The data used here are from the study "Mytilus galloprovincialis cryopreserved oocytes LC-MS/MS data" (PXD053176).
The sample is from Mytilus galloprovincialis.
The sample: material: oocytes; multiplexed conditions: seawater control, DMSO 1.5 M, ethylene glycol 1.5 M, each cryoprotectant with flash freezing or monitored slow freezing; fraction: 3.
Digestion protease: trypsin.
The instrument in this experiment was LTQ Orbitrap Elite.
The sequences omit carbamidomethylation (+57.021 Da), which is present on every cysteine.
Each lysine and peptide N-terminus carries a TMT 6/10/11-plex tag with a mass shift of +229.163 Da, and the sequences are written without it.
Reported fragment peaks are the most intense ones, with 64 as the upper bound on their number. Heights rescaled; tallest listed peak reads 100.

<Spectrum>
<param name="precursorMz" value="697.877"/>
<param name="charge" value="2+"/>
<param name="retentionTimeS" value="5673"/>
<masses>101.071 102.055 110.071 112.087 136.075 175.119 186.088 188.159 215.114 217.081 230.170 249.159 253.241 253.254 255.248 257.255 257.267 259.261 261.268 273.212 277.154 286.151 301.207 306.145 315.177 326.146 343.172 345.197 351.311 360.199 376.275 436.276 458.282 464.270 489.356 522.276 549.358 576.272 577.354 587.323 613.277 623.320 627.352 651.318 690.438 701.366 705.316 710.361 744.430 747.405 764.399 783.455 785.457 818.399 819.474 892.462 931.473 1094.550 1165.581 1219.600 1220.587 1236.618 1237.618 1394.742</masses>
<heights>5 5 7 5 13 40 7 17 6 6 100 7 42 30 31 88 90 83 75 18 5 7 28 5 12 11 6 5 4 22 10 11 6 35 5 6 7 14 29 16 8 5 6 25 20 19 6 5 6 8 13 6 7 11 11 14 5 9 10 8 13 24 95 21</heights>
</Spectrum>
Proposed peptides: {"AYILESEGQR": "99%"}
Modified residues: only the fixed ones; Formula: C58[13C]4H100N15[15N]O20; Calculated mass: 1393.7404 Da; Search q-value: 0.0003; Source protein: Stomatin-like 2-like protein (AM593_06195, A0A3L5TTK6); Position in protein: 201-210; Species: Mytilus galloprovincialis; Observed mass: 1393.739 Da; Residues the ladder does not order: S6-E7, G8-Q9
Interpreted peaks: {"Imm-Q": 101.071, "Imm-E": 102.055, "Imm-R-NH3": 112.087, "Imm-Y": 136.075, "y1": 175.119, "whole tag": 230.170, "a1": 273.212, "y2-NH3": 286.151, "b1": 301.207, "y3-NH3": 343.172, "y3": 360.199, "a2": 436.276, "b2": 464.270, "a3": 549.358, "y5": 576.272, "b3": 577.354, "b4": 690.438, "y6": 705.316, "y7": 818.399, "b5": 819.474, "y9": 1094.550, "precursor": 1394.742}